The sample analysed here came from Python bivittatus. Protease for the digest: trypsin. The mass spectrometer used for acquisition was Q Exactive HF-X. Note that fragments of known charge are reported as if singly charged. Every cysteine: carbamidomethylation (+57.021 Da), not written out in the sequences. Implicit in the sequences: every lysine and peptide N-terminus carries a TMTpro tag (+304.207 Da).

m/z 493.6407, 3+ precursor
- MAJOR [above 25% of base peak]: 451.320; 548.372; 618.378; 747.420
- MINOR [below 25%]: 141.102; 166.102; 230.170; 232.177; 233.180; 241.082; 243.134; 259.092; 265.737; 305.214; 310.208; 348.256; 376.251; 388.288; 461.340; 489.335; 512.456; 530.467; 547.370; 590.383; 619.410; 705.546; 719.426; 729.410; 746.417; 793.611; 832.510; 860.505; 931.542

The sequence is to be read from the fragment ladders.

The neutral mass calculated from the precursor m/z 493.6407 and charge 3+ is 1477.900 Da.

y ladder as read from the C-terminus, with water plus a proton (19.018) as the base:
y1 451.320: +432.302 = K(+304.21)
y2 548.372: +97.052 = P
y3 619.410: +71.038 = A
What remains between the final y ion and the whole peptide (MH+)? 859.50 = an unread stretch

Reading from the N-terminal end, the b series starts at a proton (1.007):
b1 376.251: +375.244 = A with the terminal +304.21
b2 489.335: +113.084 = L/I
b3 618.378: +129.043 = E
b4 747.420: +129.042 = E
b5 860.505: +113.085 = L/I
b6 931.542: +71.037 = A
From the last b ion to the whole peptide (MH+, less water): 529.35 = a gap, perhaps K(+304.21) + P

So the match is ALEELAPK, and its mass works out to 1477.900 Da. The masses do not tell L from I, so that choice is not read from the ladders.

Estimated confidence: 0.99
Matched peaks:
m/z 451.320: y1
m/z 548.372: y2
m/z 619.410: y3
m/z 310.208: y3^2
m/z 376.251: b1
m/z 489.335: b2
m/z 618.378: b3
m/z 747.420: b4
m/z 860.505: b5
m/z 931.542: b6
m/z 729.410: b4-H2O
m/z 348.256: a1
m/z 461.340: a2
m/z 590.383: a3
m/z 719.426: a4
m/z 832.510: a5
m/z 241.082: int EE-H2O
m/z 243.134: int LE
m/z 259.092: int EE
m/z 305.214: whole tag